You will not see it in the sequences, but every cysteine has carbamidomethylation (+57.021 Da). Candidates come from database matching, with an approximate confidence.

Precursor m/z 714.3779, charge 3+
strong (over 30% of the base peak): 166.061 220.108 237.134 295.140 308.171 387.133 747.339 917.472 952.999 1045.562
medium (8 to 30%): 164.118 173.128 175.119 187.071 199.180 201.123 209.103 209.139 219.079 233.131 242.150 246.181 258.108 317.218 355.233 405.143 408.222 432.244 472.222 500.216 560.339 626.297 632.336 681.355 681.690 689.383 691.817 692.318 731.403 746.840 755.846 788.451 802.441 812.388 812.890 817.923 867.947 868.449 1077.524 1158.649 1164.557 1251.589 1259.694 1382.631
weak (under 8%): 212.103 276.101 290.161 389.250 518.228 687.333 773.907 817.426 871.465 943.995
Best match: VHAVTSGTQ(deam)TLKDAVNETLR
Estimated confidence: fairly confident
Modified residues: deamidation on Q9; Theoretical neutral mass: 2140.1124 Da; Mass error: -0.3 ppm; Backbone bonds with an ion: 15 of 19; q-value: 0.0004
Fragment assignments:
- 237.134: b(2)
- 917.472: y(8)
- 308.171: b(3)
- 952.999: y(18)²⁺
- 1045.562: y(9)
- 802.441: y(7)
- 868.449: y(16)²⁺ M+1
- 681.690: y(19)³⁺ M+1
- 867.947: y(16)²⁺
- 209.139: a(2)
- 681.355: y(19)³⁺
- 632.336: y(5)
- 731.403: y(6)
- 175.119: y(1)
- 1259.694: y(11)
- 1158.649: y(10)
- 817.923: y(15)²⁺ M+1
- 943.995: y(18)-H2O²⁺
- 290.161: b(3)-H2O
- 817.426: y(15)²⁺
- 389.250: y(3)
- 773.907: y(14)²⁺

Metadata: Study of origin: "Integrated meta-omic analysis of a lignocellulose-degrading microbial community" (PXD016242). Experimental condition: organism: SEM1b microbial consortium (Ruminiclostridium thermocellum, Coprothermobacter proteolyticus, Methanothermobacter thermautotrophicus and others); material: cells from culture; medium: spruce cellulose medium; time: 13 h. The enzyme used for digestion was trypsin. Which instrument and fragmentation? Q Exactive and HCD.